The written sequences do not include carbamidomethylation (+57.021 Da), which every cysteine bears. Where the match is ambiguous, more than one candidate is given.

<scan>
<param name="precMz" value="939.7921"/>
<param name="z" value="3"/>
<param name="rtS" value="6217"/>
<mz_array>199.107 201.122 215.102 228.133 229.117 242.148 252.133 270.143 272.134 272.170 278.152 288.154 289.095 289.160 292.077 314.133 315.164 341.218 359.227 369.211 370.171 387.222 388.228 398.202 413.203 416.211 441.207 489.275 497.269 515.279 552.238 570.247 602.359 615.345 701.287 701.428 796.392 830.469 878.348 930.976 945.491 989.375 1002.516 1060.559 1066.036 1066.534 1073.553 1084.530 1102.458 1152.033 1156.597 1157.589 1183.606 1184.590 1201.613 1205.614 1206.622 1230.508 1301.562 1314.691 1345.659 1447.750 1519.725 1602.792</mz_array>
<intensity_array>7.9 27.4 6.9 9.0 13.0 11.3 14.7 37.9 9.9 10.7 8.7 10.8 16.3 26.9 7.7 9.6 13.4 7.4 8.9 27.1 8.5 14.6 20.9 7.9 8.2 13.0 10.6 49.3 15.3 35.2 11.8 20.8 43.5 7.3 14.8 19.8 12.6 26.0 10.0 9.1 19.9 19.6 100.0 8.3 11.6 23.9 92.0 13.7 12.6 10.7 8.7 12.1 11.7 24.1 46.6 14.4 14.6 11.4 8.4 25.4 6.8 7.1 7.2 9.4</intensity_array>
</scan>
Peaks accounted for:
y9	1002.516
y10	1073.553
y4	489.275
y11	1201.613
y5	602.359
b3-H2O	270.143
b5	515.279
b2	201.122
b4-H2O	369.211
y2	289.160
y7	830.469
y12	1314.691
y11-NH3	1184.590
y3	388.228
internal PGSQAE	570.247
y8	945.491
y6	701.428
internal CQ	289.095
b5-H2O	497.269
b4	387.222
b11	1084.530
internal SVQ	315.164
internal EV	229.117
internal TSVQ	416.211
y11-H2O	1183.606
internal QL	242.148
b3	288.154
y21^2+	1152.033
internal PGSQA	441.207
y2-NH3	272.134
y14	1602.792
internal VQ	228.133
a4	359.227
internal QPGS	370.171
internal MC	292.077
Proposed peptides: {"VTSVQPGSQAEMCQLQAGDEVLTVNR": "99%"}
Modifications: only the fixed ones; Error: +4.0 ppm; Backbone bonds with an ion: 17 of 25; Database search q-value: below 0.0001; Taxon: Sparus aurata; Precursor neutral mass: 2816.354 Da; Order not fixed by the main ion series: V1-T2, P6-E11, C13-Q14, N25-R26

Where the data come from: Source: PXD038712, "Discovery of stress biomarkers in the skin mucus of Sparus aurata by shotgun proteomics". Sample organism: Sparus aurata. Sample conditions: material: skin mucus; treatment: hypoxia. Protease used: trypsin. MS instrument: Q Exactive.